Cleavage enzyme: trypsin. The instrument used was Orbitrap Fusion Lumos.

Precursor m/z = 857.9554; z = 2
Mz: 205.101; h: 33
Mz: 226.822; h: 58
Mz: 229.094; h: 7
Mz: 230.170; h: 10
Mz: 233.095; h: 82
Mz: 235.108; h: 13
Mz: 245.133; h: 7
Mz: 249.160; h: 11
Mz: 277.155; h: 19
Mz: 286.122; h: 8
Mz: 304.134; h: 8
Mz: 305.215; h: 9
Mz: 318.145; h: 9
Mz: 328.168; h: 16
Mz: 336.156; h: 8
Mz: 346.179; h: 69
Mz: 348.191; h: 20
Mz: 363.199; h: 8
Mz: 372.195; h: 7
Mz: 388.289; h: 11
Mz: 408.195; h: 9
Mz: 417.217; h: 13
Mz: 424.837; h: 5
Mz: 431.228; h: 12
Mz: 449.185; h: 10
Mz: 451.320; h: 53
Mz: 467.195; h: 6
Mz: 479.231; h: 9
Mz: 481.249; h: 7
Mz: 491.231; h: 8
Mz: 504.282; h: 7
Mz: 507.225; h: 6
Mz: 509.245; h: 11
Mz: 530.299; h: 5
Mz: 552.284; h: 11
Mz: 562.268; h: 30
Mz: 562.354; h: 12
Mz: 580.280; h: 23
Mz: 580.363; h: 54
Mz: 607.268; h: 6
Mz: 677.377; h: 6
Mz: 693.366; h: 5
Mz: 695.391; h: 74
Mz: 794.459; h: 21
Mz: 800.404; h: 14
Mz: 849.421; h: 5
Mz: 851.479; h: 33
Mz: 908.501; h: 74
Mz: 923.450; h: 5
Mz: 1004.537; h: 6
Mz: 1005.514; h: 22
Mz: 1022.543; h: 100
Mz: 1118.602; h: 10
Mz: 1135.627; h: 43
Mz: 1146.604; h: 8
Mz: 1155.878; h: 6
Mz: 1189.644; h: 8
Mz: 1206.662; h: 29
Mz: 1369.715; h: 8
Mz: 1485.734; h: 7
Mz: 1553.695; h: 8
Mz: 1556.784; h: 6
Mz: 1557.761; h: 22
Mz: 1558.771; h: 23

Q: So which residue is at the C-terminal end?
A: It is lysine (K).

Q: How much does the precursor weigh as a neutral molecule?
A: A neutral mass of 1713.896 Da follows from (m/z − 1.00728) × 2.

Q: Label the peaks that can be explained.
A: 451.32 (y1), 580.36 (y2), 695.39 (y3), 794.46 (y4), 851.48 (y5), 908.50 (y6), 1022.54 (y7), 1135.63 (y8), 1206.66 (y9), 233.10 (b2), 346.18 (b3), 509.25 (b4), 580.28 (b5), 693.37 (b6), 562.35 (y2-H2O), 677.38 (y3-H2O), 1004.54 (y7-H2O), 1005.51 (y7-NH3), 1118.60 (y8-NH3), 1189.64 (y9-NH3), 328.17 (b3-H2O), 491.23 (b4-H2O), 562.27 (b5-H2O), 205.10 (a2), 481.25 (a4), 552.28 (a5), 229.09 (internal NGG), 235.11 (internal YA), 245.13 (internal ML), 249.16 (internal LY-CO), 277.16 (internal LY), 348.19 (internal LYA), 408.20 (internal MLY), 479.23 (internal MLYA), 305.22 (intact tag)

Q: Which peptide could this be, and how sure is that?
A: TMLYAINGGVDEK(tmtpro)
Confidence: 99%
Not ruled out: -

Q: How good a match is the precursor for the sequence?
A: The calculated value is m/z 857.9539, and the resulting error is +1.8 ppm.